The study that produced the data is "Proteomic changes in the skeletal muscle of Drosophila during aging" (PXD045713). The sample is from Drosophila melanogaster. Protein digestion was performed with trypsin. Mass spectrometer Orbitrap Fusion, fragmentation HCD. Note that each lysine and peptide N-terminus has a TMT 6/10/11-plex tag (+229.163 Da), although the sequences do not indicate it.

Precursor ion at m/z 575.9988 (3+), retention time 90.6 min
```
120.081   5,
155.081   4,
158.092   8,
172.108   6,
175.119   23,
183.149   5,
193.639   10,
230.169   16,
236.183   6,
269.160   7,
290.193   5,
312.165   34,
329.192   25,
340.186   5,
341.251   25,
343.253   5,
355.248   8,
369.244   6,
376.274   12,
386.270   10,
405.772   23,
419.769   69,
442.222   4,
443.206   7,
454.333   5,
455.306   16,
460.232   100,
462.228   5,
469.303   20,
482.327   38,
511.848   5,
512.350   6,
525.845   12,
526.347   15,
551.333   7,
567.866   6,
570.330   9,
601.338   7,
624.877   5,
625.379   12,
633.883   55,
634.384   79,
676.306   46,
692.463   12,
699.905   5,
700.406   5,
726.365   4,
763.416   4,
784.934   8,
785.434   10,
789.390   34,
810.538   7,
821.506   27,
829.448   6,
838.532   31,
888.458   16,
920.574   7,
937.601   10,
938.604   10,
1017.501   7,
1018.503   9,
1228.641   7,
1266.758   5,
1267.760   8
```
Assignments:
* 460.232 = y4
* 634.384 = b9(2+)+i
* 419.769 = b5(2+)
* 633.883 = b9(2+)
* 676.306 = y6
* 482.327 = b2-NH3
* 789.390 = y7
* 312.165 = y3-NH3
* 838.532 = b5
* 821.506 = b5-NH3
* 329.192 = y3
* 175.119 = y1
* 469.303 = b6(2+)
* 888.458 = y8
* 230.169 = cleaved tag
* 526.347 = b7(2+)+i
* 525.845 = b7(2+)
* 692.463 = b4-NH3
* 938.604 = b6+i
* 937.601 = b6
* 386.270 = b1
* 193.639 = b1(2+)
* 355.248 = b4(2+)
* 158.092 = y1-NH3
* 1267.760 = b9+i
* 810.538 = a5
* 443.206 = y4-NH3
* 1017.501 = y9
* 920.574 = b6-NH3
* 624.877 = b9-H2O(2+)
* 340.186 = internal PLE
* 1266.758 = b9
* 290.193 = b3-NH3(2+)
* 155.081 = internal PG
* 442.222 = y4-H2O
What it could be:
- RIPLEVLTDMPGR - 99%
Modified residues: only the fixed ones; Chemical formula: C73[13C]4H133N20[15N]O21S; Monoisotopic mass: 1724.9810 Da; Error: -3.7 ppm; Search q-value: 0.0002; Source protein: Trafficking protein particle complex subunit 10 (SIDL, Q9VFB7); Taxon: Drosophila melanogaster; Observed mass: 1724.975 Da